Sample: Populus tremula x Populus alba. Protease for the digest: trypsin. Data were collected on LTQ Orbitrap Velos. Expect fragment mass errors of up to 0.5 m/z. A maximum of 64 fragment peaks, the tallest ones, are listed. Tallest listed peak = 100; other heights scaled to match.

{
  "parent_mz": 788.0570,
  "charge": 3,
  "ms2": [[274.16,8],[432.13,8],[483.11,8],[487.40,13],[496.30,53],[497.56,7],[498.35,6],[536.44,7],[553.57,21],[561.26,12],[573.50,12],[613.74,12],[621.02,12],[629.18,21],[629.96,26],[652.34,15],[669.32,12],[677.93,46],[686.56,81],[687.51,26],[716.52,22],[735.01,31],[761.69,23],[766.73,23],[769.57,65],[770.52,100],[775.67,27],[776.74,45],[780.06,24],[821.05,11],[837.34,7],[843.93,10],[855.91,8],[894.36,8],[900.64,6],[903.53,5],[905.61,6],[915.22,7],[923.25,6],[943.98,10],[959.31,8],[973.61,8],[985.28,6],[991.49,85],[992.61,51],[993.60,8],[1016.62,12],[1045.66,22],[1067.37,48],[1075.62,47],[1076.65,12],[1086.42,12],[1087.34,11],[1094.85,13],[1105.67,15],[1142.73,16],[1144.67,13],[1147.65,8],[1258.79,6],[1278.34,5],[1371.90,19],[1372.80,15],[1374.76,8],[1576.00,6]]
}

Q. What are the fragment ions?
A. y2 at 274.16, y4 at 536.44, y7 at 837.34, y8 at 894.36, y9 at 991.49, y9 2+ at 496.30, y10 at 1105.67, y10 2+ at 553.57, y19 2+ at 1067.37, b8 at 903.53, b9 at 1016.62, b10 at 1144.67, b11 2+ at 629.18, b12 at 1371.90, b12 2+ at 686.56, b13 2+ at 735.01, b15 2+ at 821.05, b20 2+ at 1094.85, y9-H2O at 973.61, y9 13C at 992.61, b12 13C at 1372.80

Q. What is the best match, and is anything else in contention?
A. TQSSEKLELQLNPGDSVM[Oxidation]DVR, confident, 99%

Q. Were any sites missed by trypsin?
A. 1 left uncut: after K6.

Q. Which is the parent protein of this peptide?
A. Clustered mitochondria protein homolog (POPTR_009G065300, A0A2K1Z3V0, Populus trichocarpa), residues 91 to 111 (not unique: other genes encoding it, 4).

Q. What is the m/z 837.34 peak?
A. The annotation at m/z 837.34 is y7, which stands for the last 7 residues (DSVMDVR), charge 1+.